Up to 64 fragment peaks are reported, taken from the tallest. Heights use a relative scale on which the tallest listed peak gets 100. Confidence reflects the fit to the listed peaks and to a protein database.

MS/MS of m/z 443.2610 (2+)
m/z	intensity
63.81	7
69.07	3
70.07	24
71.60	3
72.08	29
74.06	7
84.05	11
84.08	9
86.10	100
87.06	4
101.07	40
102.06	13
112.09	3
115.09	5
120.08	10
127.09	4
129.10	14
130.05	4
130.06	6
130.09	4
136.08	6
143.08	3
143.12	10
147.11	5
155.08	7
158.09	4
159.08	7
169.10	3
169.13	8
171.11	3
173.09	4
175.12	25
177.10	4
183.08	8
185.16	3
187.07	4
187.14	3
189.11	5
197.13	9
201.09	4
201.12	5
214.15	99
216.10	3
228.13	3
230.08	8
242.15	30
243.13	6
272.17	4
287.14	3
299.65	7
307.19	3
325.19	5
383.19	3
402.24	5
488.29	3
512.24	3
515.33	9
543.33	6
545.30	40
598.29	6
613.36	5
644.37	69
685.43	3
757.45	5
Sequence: [Carbamidomethyl]-ALVGALER (0.85)
Intensity explained: 63% | Backbone bonds with an ion: 5 of 7 | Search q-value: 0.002 | Order taken from the database: A5-E7
Peaks accounted for: 175.12 [y1] | 488.29 [y4] | 545.30 [y5] | 644.37 [y6] | 757.45 [y7] | 242.15 [b2] | 158.09 [y1-NH3] | 287.14 [y2-NH3] | 101.07 [a1] | 214.15 [a2] | 228.13 [internal VGA] | 72.08 [immonium V] | 84.05 [immonium E-H2O] | 86.10 [immonium L/I] | 102.06 [immonium E] | 112.09 [immonium R-NH3]

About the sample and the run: The protein sample was treated with trypsin for digestion. MS instrument: Q Exactive | fragmentation: HCD.